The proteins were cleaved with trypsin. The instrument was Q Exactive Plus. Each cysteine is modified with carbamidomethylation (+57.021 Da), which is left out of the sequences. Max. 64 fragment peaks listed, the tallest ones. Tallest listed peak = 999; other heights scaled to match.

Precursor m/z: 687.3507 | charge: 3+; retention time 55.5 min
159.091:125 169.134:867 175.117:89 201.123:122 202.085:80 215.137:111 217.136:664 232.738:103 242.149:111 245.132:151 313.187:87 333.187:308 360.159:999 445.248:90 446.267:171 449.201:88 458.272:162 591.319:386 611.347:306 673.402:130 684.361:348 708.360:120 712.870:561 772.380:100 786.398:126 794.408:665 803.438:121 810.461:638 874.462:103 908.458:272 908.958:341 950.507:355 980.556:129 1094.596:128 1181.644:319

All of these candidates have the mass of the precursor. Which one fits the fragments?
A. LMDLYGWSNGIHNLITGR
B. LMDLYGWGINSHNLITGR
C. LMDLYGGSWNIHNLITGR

Which one? A, LMDLYGWSNGIHNLITGR.

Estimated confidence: confident, 99%
Annotation:
- y(1), 175.117
- y(3), 333.187
- y(4), 446.267
- y(6), 673.402
- y(7), 810.461
- y(9), 980.556
- y(10), 1094.596
- y(11), 1181.644
- y(11)++, 591.319
- y(12)++, 684.361
- y(13)++, 712.870
- y(14)++, 794.408
- y(16)++, 908.458
- b(2), 245.132
- b(3), 360.159
- a(2), 217.136
- internal IT, 215.137
- internal DLYG, 449.201
- imm(W), 159.091
- y(16)++ isotope, 908.958